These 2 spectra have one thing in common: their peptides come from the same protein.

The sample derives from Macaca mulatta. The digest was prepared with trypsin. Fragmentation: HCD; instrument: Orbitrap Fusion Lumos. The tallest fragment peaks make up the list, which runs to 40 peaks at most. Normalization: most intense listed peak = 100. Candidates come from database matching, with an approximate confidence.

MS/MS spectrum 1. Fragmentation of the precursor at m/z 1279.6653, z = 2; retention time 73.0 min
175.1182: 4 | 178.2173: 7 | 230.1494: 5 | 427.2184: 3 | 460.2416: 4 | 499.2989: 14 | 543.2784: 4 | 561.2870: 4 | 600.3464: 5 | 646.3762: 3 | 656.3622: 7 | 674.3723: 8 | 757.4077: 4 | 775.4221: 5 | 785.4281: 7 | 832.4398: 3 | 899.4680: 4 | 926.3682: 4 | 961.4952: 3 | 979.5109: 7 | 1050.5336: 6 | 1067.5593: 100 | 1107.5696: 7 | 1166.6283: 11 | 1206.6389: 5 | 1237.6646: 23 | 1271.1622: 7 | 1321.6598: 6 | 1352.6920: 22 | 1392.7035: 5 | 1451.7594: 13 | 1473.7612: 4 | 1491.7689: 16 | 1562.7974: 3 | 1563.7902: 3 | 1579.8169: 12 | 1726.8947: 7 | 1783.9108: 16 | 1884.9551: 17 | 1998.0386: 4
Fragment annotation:
175.12 y1 +R
499.30 y4 +PVQ
600.35 y5 +T
785.43 y7 +GQ
899.47 y8 +N
1067.56 y10 +PA
1166.63 y11 +V
1237.66 y12 +A
1352.69 y13 +D
1451.76 y14 +V
1579.82 y15 +Q
1726.89 y16 +F
1783.91 y17 +G
1884.96 y18 +T
1998.04 y19 +I
230.15 b2 +TK
460.24 b4 +TE
561.29 b5 +T
674.37 b6 +I
775.42 b7 +T
832.44 b8 +G
979.51 b9 +F
1107.57 b10 +Q
1206.64 b11 +V
1321.66 b12 +D
1392.70 b13 +A
1491.77 b14 +V
1050.53 y10-NH3
1562.80 y15-NH3
543.28 b5-H2O
656.36 b6-H2O
757.41 b7-H2O
961.50 b9-H2O
1473.76 b14-H2O
646.38 a6
1271.16 prec-NH3^2
1563.79 y15-NH3 isotope
ID: TKTETITGFQVDAVPANGQTPVQR 99%

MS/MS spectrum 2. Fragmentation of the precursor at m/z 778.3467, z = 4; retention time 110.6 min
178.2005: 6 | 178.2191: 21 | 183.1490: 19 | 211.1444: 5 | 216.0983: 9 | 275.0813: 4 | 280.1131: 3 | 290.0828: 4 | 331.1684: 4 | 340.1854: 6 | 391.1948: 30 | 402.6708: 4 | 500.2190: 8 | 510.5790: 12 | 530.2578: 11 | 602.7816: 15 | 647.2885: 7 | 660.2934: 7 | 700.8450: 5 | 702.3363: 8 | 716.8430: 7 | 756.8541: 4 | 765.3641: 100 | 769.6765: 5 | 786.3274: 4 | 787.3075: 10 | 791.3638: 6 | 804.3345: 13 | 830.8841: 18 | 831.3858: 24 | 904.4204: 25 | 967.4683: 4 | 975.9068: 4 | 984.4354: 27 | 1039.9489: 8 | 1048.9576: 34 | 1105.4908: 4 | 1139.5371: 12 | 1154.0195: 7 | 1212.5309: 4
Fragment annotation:
391.19 y3 +SRE
791.36 y6 +RED
1105.49 y9 +QAD
602.78 y10^2 +V
660.29 y11^2 +D
716.84 y12^2 +L
765.36 y13^2 +P
510.58 y13^3
830.88 y14^2 +M
904.42 y15^2 +F
984.44 y16^2 +C[+57.0215]
1048.96 y17^2 +E
1154.02 y19^2 +PI
216.10 b2 +TN
530.26 b5 +TNV
804.33 b7 +NC[+57.0215]
756.85 y13-NH3^2
1039.95 y17-H2O^2
786.33 b7-H2O
787.31 b7-NH3
183.15 PI-CO internal
211.14 PI internal
275.08 NC[+57.0215] internal
290.08 EC[+57.0215] internal
340.19 PIE internal
500.22 C[+57.0215]PIE internal
647.29 PIEC[+57.0215]F internal
831.39 y14^2 isotope
ID: TNTNVNC[+57.0215]PIEC[+57.0215]FMPLDVQADREDSRE 99%

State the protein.
Fibronectin (FN1, G7N8U7).